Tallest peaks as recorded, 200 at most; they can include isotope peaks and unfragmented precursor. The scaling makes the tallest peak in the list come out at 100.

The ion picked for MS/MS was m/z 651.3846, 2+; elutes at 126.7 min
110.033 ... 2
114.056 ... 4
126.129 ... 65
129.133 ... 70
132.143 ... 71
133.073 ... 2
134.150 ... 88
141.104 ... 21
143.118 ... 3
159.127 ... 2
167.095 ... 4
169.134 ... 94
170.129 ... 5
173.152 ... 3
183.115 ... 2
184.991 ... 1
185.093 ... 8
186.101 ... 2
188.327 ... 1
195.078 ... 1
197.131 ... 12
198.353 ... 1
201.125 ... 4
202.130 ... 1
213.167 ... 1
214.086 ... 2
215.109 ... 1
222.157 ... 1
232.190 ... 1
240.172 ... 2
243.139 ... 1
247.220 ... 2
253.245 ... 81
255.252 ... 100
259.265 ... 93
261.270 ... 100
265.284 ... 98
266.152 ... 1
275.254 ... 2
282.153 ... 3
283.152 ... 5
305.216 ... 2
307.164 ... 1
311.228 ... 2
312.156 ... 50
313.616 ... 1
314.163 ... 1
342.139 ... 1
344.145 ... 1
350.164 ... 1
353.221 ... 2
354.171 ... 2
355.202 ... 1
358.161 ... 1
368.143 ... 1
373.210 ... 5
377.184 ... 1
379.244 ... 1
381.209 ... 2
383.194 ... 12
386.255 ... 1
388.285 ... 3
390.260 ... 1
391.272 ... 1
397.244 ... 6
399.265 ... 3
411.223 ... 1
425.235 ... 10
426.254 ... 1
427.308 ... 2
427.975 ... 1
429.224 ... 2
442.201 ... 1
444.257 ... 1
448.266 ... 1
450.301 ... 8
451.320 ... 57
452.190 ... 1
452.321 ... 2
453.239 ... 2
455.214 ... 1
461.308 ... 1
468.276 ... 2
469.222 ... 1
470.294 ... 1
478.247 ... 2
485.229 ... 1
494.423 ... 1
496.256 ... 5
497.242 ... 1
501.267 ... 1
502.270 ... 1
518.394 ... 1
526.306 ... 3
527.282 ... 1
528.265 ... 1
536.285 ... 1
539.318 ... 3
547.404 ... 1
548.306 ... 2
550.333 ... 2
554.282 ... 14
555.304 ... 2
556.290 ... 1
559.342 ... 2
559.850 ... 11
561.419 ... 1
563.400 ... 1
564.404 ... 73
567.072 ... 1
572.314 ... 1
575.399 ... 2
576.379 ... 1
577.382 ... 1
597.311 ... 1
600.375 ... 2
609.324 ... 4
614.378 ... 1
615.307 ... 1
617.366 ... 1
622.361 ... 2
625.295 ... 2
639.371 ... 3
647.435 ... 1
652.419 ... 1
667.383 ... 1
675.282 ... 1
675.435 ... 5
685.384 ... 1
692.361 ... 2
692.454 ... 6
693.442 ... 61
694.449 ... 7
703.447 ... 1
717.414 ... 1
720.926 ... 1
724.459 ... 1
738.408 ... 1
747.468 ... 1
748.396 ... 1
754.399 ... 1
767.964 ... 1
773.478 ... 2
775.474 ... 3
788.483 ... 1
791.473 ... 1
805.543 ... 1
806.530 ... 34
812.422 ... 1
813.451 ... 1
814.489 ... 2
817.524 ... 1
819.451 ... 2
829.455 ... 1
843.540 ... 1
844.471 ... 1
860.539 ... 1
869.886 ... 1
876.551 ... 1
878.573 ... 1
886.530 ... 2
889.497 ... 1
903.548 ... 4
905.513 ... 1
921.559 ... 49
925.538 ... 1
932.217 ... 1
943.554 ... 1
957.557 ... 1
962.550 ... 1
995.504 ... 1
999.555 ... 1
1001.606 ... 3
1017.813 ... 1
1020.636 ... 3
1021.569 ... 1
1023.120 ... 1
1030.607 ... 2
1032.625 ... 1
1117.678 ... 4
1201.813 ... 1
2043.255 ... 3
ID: [Acetyl]-AAPVDLELK[TMTpro], probability 99%
Mods: acetylation on the N-terminus and a TMTpro tag on K9 | Elemental formula: C53[13C]7H101N11[15N]2O18 | Neutral mass: 1300.755 Da
What each peak is: b1 = 114.056, reporter ion = 126.129, reporter ion = 129.133, reporter ion = 132.143, reporter ion = 134.150, b2 = 185.093, tag ion = 305.216, int PVD = 312.156, a4 = 353.221, int DLE = 358.161, b4 = 381.209, int APVD = 383.194, y1 = 451.320, y1 M+1 = 452.321, y7-H2O 2+ = 550.333, int PVDLE = 554.282, y7 2+ = 559.342, y2 = 564.404, b6 = 609.324, y3-H2O = 675.435, y3 = 693.442, y3 M+1 = 694.449, y4 = 806.530, y5-H2O = 903.548, y5 = 921.559, y6 = 1020.636, y7 = 1117.678

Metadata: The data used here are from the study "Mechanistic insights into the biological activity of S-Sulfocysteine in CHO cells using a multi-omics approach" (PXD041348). Source species: Cricetulus griseus. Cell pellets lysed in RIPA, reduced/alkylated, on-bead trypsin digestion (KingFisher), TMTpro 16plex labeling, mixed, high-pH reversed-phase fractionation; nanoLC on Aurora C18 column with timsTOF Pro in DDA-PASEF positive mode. The sample: run type: fraction series; strain: CHO-K1 GS; material: cells; extract: tryptic peptides, high pH reversed-phase fraction; fraction: fraction 1. Proteins were cut into peptides with trypsin. Acquisition was done on timsTOF Pro.